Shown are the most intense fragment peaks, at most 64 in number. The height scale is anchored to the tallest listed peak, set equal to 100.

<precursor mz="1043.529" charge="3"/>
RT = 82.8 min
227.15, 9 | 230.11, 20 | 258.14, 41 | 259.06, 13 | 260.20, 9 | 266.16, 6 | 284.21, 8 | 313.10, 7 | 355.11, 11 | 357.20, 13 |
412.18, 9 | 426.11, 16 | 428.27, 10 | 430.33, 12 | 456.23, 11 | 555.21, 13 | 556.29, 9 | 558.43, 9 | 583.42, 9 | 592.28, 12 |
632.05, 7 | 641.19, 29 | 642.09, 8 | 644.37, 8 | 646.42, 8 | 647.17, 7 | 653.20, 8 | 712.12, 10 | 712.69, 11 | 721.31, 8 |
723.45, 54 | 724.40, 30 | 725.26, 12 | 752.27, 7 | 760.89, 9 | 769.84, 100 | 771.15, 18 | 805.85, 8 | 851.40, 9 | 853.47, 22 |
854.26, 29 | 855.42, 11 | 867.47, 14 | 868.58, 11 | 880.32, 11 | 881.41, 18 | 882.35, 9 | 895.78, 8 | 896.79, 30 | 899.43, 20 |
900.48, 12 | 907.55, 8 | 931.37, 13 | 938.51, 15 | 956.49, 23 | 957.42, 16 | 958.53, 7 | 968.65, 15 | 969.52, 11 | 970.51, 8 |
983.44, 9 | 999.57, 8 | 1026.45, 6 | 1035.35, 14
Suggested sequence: VPMAGVGGTEGPEQLPAPC(+57.02)PSQTGSPPVGLIK, high, 90%
Chemical formula: C136H222N36O44S2 | Intensity explained: 43% | Bonds covered: 12 of 31 | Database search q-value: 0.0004 | Source protein: Ataxin-2-like protein (Atxn2l, Q7TQH0) | Residues: 613-644 | Measured neutral mass: 3127.565 Da | Stretches of unproven order: V1-G5, G7-E10, P12-L15, P18-Q22, G24-S25, P26-V28, G29-L30, I31-K32
Annotated peaks:
227.15, 9 <unassigned> | 230.11, 20 <unassigned> | 258.14, 41 <unassigned> | 259.06, 13 <unassigned> | 260.20, 9 <y2> | 266.16, 6 <unassigned> | 284.21, 8 <unassigned> | 313.10, 7 <unassigned> | 355.11, 11 <unassigned> | 357.20, 13 <unassigned> |
412.18, 9 <unassigned> | 426.11, 16 <unassigned> | 428.27, 10 <a5> | 430.33, 12 <y4> | 456.23, 11 <b5> | 555.21, 13 <b6> | 556.29, 9 <unassigned> | 558.43, 9 <unassigned> | 583.42, 9 <unassigned> | 592.28, 12 <unassigned> |
632.05, 7 <unassigned> | 641.19, 29 <unassigned> | 642.09, 8 <unassigned> | 644.37, 8 <unassigned> | 646.42, 8 <unassigned> | 647.17, 7 <unassigned> | 653.20, 8 <unassigned> | 712.12, 10 <unassigned> | 712.69, 11 <unassigned> | 721.31, 8 <unassigned> |
723.45, 54 <y7> | 724.40, 30 <y7 iso1> | 725.26, 12 <unassigned> | 752.27, 7 <unassigned> | 760.89, 9 <b16++> | 769.84, 100 <y15++> | 771.15, 18 <unassigned> | 805.85, 8 <unassigned> | 851.40, 9 <unassigned> | 853.47, 22 <y17++> |
854.26, 29 <unassigned> | 855.42, 11 <unassigned> | 867.47, 14 <y9> | 868.58, 11 <unassigned> | 880.32, 11 <unassigned> | 881.41, 18 <b10-H2O> | 882.35, 9 <b10-H2O iso1> | 895.78, 8 <unassigned> | 896.79, 30 <unassigned> | 899.43, 20 <b10> |
900.48, 12 <b10 iso1> | 907.55, 8 <unassigned> | 931.37, 13 <unassigned> | 938.51, 15 <unassigned> | 956.49, 23 <b11> | 957.42, 16 <b11 iso1> | 958.53, 7 <unassigned> | 968.65, 15 <y10> | 969.52, 11 <y10 iso1> | 970.51, 8 <unassigned> |
983.44, 9 <unassigned> | 999.57, 8 <unassigned> | 1026.45, 6 <unassigned> | 1035.35, 14 <unassigned>

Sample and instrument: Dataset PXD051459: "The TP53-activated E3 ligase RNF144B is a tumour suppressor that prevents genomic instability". The sample material stems from Mus musculus. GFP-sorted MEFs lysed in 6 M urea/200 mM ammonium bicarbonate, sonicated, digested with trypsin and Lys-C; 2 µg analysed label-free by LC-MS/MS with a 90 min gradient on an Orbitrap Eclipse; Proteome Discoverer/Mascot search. Experimental condition: material: oncogene-expressing (E1A, HRas G12V) mouse embryonic fibroblasts; genotype: control shRNA (Renilla); medium: DMEM with 10% FBS. The digesting enzyme was trypsin. Instrument: Orbitrap Eclipse, HCD. MS2 resolution: low (0.5 m/z tolerance).